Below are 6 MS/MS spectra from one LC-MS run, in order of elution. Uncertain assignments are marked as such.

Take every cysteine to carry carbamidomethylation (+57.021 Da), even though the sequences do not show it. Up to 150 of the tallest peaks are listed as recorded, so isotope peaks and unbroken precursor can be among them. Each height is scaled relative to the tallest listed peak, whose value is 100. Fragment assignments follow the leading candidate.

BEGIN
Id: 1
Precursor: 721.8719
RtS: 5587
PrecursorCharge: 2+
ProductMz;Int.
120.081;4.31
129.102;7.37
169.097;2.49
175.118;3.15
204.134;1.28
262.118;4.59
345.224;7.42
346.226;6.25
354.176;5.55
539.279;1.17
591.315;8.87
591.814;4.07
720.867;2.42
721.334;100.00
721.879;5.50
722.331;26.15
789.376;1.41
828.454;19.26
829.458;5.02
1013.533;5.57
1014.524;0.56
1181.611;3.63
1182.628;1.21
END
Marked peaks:
- y1, 175.118
- y8, 828.454
- y10, 1013.533
- y12²⁺, 591.315
- b2, 262.118
- PA internal, 169.097
- PAGQ internal, 354.176
- imm. F, 120.081
- y12²⁺ iso1, 591.814
- y8 iso1, 829.458
Sequence: FNPAGQPVEVSAAR
Reliability: probable, 90%
Precursor error: -1.5 ppm; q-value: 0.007

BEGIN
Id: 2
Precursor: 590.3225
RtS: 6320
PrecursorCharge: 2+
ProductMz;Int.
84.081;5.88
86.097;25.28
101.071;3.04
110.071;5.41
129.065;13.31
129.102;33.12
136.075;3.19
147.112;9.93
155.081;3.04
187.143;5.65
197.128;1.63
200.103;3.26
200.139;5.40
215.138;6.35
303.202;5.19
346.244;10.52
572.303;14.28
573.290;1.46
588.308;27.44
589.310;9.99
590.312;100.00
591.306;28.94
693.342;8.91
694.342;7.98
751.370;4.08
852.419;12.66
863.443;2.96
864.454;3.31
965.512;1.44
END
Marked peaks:
- y6, 588.308
- y7, 751.370
- y8, 852.419
- b2, 215.138
- b2-H2O, 197.128
- a2, 187.143
- imm. L/I, 86.097
- imm. Y, 136.075
- y6 iso1, 589.310
Sequence: LTITYPASTGR
Reliability: probable, 90%
Precursor error: +0.8 ppm; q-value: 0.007

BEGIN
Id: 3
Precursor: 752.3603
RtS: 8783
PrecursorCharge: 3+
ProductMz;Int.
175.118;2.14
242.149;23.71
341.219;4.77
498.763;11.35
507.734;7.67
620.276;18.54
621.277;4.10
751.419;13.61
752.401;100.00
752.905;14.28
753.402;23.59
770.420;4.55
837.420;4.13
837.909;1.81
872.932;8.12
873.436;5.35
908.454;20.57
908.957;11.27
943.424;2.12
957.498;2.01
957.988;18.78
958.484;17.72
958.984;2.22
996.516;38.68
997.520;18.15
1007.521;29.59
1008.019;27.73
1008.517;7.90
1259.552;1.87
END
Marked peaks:
- y1, 175.118
- y6, 770.420
- y8, 996.516
- y8²⁺, 498.763
- b5, 620.276
- b8, 943.424
- b9²⁺, 507.734
- b12, 1259.552
- b5 iso1, 621.277
- y8 iso1, 997.520
Sequence: DYRGQPPEASSAPEFYLTAR
Reliability: probable, 90%
Precursor error: -2.8 ppm; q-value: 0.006

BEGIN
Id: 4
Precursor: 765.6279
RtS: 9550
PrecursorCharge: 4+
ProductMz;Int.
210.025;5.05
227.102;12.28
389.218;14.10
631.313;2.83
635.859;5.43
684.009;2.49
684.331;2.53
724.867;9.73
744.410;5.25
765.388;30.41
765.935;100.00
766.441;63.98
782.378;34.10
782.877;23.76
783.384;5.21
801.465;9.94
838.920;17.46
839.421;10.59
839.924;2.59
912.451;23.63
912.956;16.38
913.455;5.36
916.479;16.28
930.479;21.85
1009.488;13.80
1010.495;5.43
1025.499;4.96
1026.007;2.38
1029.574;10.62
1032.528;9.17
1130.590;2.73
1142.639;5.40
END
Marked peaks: none
Sequence: no confident match

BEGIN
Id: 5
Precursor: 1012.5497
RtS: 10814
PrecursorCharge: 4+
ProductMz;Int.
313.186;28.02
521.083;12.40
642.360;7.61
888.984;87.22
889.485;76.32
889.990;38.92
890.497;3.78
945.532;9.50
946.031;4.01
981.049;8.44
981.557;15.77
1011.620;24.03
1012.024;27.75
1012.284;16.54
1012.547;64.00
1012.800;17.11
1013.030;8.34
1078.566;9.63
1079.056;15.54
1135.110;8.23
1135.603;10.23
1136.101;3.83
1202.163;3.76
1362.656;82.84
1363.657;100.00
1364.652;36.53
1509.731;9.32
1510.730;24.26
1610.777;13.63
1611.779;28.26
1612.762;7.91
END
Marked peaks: none
Sequence: no reliable match

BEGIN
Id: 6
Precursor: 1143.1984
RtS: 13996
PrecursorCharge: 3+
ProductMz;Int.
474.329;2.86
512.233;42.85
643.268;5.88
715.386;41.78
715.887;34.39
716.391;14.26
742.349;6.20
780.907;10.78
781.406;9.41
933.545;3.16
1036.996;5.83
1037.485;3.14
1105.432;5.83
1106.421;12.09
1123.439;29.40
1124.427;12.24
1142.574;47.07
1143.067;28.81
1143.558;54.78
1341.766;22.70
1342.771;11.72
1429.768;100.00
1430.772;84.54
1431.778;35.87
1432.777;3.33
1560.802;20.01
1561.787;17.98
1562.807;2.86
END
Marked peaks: none
Sequence: none found

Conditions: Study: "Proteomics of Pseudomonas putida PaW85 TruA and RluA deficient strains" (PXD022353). The material is from Pseudomonas putida KT2440. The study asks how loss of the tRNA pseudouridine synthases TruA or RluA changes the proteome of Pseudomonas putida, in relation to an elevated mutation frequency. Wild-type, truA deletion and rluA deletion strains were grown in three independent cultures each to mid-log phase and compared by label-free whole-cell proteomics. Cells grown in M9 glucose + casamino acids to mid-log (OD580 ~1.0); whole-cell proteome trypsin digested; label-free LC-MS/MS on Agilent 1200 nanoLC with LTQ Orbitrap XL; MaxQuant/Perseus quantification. The sample: strain: PaW85 (KT2440 isogenic); material: whole cells; genotype: truA deletion; medium: M9 glucose + casamino acids; time: mid-log phase. enzyme=trypsin. The measurements were made on LTQ Orbitrap XL.